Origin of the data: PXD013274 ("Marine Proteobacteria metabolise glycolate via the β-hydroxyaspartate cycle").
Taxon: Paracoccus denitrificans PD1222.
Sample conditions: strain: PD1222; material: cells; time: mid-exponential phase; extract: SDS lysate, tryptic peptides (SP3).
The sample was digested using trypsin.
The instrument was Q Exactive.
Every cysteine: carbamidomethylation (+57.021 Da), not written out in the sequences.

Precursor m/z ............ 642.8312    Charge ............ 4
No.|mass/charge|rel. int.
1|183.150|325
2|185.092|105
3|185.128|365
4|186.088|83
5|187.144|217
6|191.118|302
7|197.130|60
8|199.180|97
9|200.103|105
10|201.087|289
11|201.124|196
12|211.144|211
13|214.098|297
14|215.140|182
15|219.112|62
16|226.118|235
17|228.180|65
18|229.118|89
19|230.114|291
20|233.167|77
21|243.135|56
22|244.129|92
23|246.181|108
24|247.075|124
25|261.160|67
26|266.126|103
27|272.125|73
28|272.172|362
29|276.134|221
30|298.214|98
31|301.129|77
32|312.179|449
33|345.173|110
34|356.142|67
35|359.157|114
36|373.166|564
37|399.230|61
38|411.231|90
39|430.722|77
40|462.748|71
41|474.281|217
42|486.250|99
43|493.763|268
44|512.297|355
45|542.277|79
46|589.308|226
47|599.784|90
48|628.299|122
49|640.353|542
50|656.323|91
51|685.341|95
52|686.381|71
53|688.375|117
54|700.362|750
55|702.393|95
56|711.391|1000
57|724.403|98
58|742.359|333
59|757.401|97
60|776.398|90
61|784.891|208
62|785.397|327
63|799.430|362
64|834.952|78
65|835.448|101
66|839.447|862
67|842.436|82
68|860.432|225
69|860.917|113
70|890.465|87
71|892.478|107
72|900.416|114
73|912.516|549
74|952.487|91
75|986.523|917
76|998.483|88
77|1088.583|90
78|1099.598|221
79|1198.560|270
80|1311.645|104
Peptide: SAAEIYHQPLMDLLFQAQTVHR
Confidence: 0.90
Modified residues: none
Formula: C115H178N32O33S
Monoisotopic mass: 2567.2955 Da
Precursor error: +0.1 ppm
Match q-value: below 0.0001
Organism: Paracoccus denitrificans
Observed mass: 2567.296 Da
Fragment assignments: y6 = 711.391; y8 = 986.523; y7 = 839.447; y5 = 640.353; y2 = 312.179; y4 = 512.297; b3 = 230.114; y8²⁺ = 493.763; y9 = 1099.598; b4 = 359.157; b8 = 900.416; y14²⁺ M+1 = 835.448; y15-NH3²⁺ = 890.465; y14²⁺ = 834.952; internal-AAE = 272.125